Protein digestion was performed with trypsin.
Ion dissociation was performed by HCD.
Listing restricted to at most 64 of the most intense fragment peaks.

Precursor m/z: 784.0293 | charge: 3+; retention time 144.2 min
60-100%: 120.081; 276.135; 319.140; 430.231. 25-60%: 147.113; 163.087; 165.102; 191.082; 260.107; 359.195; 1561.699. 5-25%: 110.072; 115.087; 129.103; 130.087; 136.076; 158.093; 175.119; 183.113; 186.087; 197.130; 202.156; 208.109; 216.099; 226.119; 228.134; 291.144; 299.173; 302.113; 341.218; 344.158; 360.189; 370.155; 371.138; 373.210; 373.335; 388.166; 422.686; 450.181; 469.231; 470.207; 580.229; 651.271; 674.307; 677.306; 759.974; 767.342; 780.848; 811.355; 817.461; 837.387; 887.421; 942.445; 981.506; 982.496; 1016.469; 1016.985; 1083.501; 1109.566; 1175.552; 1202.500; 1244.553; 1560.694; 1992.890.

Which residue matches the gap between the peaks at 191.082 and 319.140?
The spacing comes out at 128.058. That corresponds to glutamine (Q), residue mass 128.059.

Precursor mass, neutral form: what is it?
Mass (neutral) 2349.066 Da, computed as (m/z − 1.00728) × 3.

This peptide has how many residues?
The peptide is 20 residues long.

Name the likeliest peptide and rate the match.
[Carbamyl]-FQMQVLPQC[Carbamidomethyl]GHAVHEDAPDK, probability 0.99

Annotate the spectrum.
147.113 y1, 359.195 y3, 430.231 y4, 674.307 y6, 811.355 y7, 1560.694 y14, 780.848 y14(2+), 837.387 y15(2+), 1016.469 y18(2+), 191.082 b1, 319.140 b2, 450.181 b3, 677.306 b5, 1175.552 b9, 129.103 y1-H2O, 130.087 y1-NH3, 942.445 y17-NH3(2+), 302.113 b2-NH3, 163.087 a1, 291.144 a2, 226.119 internal PQ, 228.134 internal QV, 260.107 internal QM, 341.218 internal QVL, 388.166 internal QMQ, 580.229 internal PQC[Carbamidomethyl]GH, 651.271 internal PQC[Carbamidomethyl]GHA, 110.072 Imm-H, 120.081 Imm-F

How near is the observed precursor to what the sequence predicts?
Referenced to the computed m/z of 784.0283, the error is +1.3 ppm.

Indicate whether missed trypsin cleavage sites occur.
Count: 0.

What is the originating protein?
Protein phosphatase methylesterase 1 (PPME1, Q9Y570), residues 339 to 358.